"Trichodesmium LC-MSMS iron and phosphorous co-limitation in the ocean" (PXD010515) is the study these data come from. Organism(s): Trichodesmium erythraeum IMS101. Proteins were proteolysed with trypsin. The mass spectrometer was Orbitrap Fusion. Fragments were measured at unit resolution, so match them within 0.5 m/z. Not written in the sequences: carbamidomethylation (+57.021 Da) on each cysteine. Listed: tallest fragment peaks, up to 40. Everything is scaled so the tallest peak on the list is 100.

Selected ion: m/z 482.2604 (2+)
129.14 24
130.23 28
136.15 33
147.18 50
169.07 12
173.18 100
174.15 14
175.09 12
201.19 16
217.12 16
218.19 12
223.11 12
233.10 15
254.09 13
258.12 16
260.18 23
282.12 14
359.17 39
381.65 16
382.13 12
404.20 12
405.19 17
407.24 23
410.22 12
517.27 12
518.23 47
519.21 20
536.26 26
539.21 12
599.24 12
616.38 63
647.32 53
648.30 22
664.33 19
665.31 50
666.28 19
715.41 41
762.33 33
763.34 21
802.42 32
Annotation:
ion	m/z
y5-NH3	647.32
y1	147.18
y4	536.26
y1-H2O	129.14
y3	407.24
y2	260.18
y5-NH3 13C	648.30
y5	664.33
b3-H2O	282.12
b5-H2O	539.21
b4-H2O	410.22
b2-H2O	169.07
Suggested sequence: EGLQEFIK, almost certain, 99%
Formula: C44H70N10O14 | Calculated monoisotopic mass: 962.5073 Da | Error: -1.1 ppm | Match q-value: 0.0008 | Protein: Glycine betaine/L-proline ABC transporter, ATPase subunit (Tery_4109, Q10XA7) | Species: Trichodesmium erythraeum | Neutral mass: 962.506 Da